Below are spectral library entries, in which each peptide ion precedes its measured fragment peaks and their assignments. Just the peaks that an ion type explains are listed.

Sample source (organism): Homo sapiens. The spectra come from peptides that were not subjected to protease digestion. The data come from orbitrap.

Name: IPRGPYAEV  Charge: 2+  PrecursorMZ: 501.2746
	70.065 <128> = imm. P
	72.081 <502> = imm. V
	84.045 <124> = imm. E-H2O
	86.097 <999> = imm. L/I
	102.055 <389> = imm. E
	118.086 <454> = y1
	136.075 <129> = imm. Y
	173.092 <86> = int AE-CO
	201.087 <186> = int AE
	229.118 <538> = y2-H2O
	247.127 <22> = y2
	300.154 <24> = y3-H2O
	367.243 <46> = b3
	442.733 <25> = b8(2+)
	571.299 <128> = int PRGPY
	642.334 <490> = int PRGPYA
	656.385 <288> = a6
	684.381 <369> = b6
	727.423 <493> = a7
	755.418 <898> = b7
	791.395 <25> = y7
	856.467 <224> = a8
	870.455 <33> = y8-H2O
	884.455 <626> = b8
	888.451 <418> = y8
Match probability: 99%

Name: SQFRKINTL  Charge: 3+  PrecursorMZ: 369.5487
	84.044 <97> = imm. Q-NH3
	84.081 <123> = imm. K-NH3
	86.097 <999> = imm. L/I
	120.081 <82> = imm. F
	132.102 <215> = y1
	216.098 <181> = b2
	233.148 <54> = y2
	371.721 <131> = b6-H2O(2+)
	446.273 <81> = y7(2+)
	501.790 <55> = y8-NH3(2+)
	742.432 <63> = b6-H2O
	743.422 <57> = b6-NH3
	760.446 <147> = b6
Match probability: 99%

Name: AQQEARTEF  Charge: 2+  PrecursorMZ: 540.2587
	84.043 <85> = imm. E-H2O
	101.071 <127> = imm. Q
	102.055 <46> = imm. E
	120.081 <250> = imm. F
	166.086 <149> = y1
	200.103 <336> = b2
	552.271 <56> = y4
	623.311 <346> = y5
	752.356 <385> = y6
	862.404 <216> = y7-H2O
	863.392 <161> = y7-NH3
	880.413 <999> = y7
	990.469 <192> = y8-H2O
	991.452 <152> = y8-NH3
Match probability: 99%

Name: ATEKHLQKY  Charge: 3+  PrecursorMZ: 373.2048
	84.081 <406> = imm. K-NH3
	86.097 <218> = imm. L/I
	110.071 <169> = imm. H
	136.076 <976> = imm. Y
	145.097 <402> = a2
	173.092 <169> = b2
	182.081 <296> = y1
	203.103 <244> = int TE-CO
	231.097 <121> = int TE
	242.149 <130> = int LQ
	251.151 <130> = int HL
	310.176 <371> = y2
	420.223 <137> = y3-H2O
	421.207 <190> = y3-NH3
	438.235 <204> = y3
	507.306 <127> = int KHLQ
	551.319 <189> = y4
	688.378 <417> = y5
	816.472 <506> = y6
	927.504 <378> = y7-H2O
	945.513 <324> = y7
	1028.545 <149> = y8-H2O
	1046.560 <999> = y8
	1117.597 <845> = precursor
Match probability: 99%